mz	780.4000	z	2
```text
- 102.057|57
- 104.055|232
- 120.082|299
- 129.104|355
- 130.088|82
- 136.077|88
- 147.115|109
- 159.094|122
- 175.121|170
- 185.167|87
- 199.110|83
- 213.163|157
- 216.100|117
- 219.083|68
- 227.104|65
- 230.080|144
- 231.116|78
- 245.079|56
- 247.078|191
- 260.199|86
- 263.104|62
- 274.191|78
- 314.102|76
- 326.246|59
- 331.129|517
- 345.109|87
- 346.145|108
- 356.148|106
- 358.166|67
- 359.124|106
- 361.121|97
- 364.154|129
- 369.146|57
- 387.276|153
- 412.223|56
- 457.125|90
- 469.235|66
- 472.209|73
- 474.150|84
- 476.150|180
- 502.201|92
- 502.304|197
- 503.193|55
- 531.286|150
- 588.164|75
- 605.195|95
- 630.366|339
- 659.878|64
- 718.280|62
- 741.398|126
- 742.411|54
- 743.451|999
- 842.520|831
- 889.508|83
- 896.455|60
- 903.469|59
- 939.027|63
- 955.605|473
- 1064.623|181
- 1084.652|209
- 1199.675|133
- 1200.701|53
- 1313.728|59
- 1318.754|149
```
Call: MDNDELVLQDLVR
Probability correct: 99%
Mods: none
Molecular formula: C65H110N18O24S
Calculated mass: 1558.7661 Da
Share of listed intensity explained: 59%
Backbone bonds with an ion: 11 of 12
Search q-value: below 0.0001
Neutral mass: 1558.785 Da
Order not fixed by the main ion series: M1-D2
Peak annotations: 102.06 -> imm(E), 104.06 -> imm(M), 175.12 -> y1, 185.17 -> internal LV-CO, 213.16 -> internal LV, 219.08 -> a2, 230.08 -> internal DN, 245.08 -> internal DE, 247.08 -> b2, 274.19 -> y2, 326.25 -> internal LVL, 345.11 -> internal DND, 358.17 -> internal DEL, 359.12 -> internal NDE, 361.12 -> b3, 387.28 -> y3, 472.21 -> internal NDEL, 474.15 -> internal DNDE, 476.15 -> b4, 502.30 -> y4, 588.16 -> b5-NH3, 605.20 -> b5, 630.37 -> y5, 718.28 -> b6, 743.45 -> y6, 842.52 -> y7, 955.61 -> y8, 1084.65 -> y9, 1199.68 -> y10, 1313.73 -> y11

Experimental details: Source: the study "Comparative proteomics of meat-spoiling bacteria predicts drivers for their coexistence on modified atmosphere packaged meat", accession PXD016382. Sample conditions: material: bacterial cells; medium: meat simulation medium; time: exponential growth phase. Digestion of the proteins employed trypsin. Precursors were fragmented using HCD; instrument: Q Exactive HF-X.